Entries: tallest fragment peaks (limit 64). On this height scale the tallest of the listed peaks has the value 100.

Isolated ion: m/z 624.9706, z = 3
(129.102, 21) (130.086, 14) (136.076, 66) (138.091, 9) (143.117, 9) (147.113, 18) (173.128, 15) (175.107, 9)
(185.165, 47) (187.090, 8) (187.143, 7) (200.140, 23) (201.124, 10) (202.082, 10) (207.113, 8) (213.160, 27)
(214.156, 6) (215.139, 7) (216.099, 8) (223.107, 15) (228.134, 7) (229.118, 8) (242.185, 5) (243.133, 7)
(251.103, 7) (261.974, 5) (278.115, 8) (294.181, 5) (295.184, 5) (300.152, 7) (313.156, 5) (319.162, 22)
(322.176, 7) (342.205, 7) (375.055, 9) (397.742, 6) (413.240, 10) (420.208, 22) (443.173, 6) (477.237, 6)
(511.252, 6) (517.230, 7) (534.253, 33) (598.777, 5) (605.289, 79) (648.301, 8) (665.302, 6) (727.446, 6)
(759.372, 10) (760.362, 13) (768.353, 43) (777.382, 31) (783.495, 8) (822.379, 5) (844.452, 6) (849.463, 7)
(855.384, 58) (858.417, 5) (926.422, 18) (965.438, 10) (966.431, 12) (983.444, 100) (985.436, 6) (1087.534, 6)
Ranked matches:
#1 IVEAYNSIGASYANTD[+57.0215]K [90%]
Modifications: carbamidomethylation on D16; Formula: C81H125N21O30; Protein's organism: Flavobacterium johnsoniae; Observed mass: 1871.890 Da; Residues the ladder does not order: I1-V2, Y5-S7
Labelled peaks:
983.44	y9
605.29	y5
136.08	imm(Y)
855.38	y7
185.17	a2
768.35	y6
534.25	y4
777.38	b7
213.16	b2
420.21	y3
319.16	y2
129.10	y1-H2O
147.11	y1
926.42	y8
223.11	internal SY-CO
173.13	internal SI-CO
130.09	y1-NH3
759.37	b7-H2O
201.12	internal SI
965.44	y9-H2O
413.24	b4
202.08	internal NS
216.10	internal NT
278.12	internal YN
229.12	internal VE
517.23	y4-NH3
251.10	internal SY
342.21	b3
1087.53	b11-H2O

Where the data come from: organism=Flavobacterium johnsoniae. Recorded for this sample: strain: CJ1827 (streptomycin-resistant derivative of ATCC 17061); material: cell lysate; medium: Casitone Yeast Extract (CYE); extract: anti-GFP co-immunoprecipitation after DSSO cross-linking. The digestion used trypsin. Which instrument? Q Exactive Plus. Fragment peaks have been charge-reduced to 1+ wherever their charge could be determined.